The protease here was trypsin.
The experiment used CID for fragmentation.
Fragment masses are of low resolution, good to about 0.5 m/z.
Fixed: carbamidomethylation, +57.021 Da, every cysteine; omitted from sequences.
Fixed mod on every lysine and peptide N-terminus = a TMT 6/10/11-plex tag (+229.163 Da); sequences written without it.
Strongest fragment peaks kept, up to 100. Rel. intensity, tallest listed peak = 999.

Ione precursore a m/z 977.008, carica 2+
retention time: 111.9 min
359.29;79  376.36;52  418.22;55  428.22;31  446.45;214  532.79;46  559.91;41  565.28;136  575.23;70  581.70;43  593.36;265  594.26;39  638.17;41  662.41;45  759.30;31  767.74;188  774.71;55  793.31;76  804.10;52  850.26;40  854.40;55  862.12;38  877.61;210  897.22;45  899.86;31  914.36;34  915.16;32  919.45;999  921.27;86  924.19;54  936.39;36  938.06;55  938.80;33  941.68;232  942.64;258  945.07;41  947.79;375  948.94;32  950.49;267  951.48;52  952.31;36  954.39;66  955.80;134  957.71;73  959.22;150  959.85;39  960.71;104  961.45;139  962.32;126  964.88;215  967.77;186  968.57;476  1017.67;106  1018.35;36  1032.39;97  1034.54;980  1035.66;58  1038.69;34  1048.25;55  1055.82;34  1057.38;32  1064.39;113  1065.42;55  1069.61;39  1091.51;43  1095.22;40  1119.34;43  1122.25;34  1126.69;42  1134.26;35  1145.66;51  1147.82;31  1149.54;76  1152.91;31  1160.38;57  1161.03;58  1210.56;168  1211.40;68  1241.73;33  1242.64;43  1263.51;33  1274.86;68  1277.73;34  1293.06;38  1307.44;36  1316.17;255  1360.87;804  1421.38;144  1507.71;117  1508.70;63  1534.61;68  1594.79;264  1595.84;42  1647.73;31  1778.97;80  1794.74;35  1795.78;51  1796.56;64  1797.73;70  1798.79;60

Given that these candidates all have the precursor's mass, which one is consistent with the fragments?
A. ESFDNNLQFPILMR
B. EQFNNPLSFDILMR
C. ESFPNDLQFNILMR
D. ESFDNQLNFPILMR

ESFPNDLQFNILMR, listed as C.

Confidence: confident
Assignments: 359.29 b1, 418.22 a2, 428.22 b2-18, 446.45 b2, 565.28 a3, 593.36 b3, 594.26 b3 isotope, 662.41 a4, 793.31 y6, 919.45 b6, 921.27 y7, 967.77 p-18^2+, 1017.67 y8-17, 1032.39 b7, 1034.54 y8, 1035.66 y8 isotope, 1149.54 y9, 1263.51 y10, 1360.87 y11, 1507.71 y12, 1508.70 y12 isotope, 1594.79 y13, 1595.84 y13 isotope, 1647.73 b12, 1778.97 b13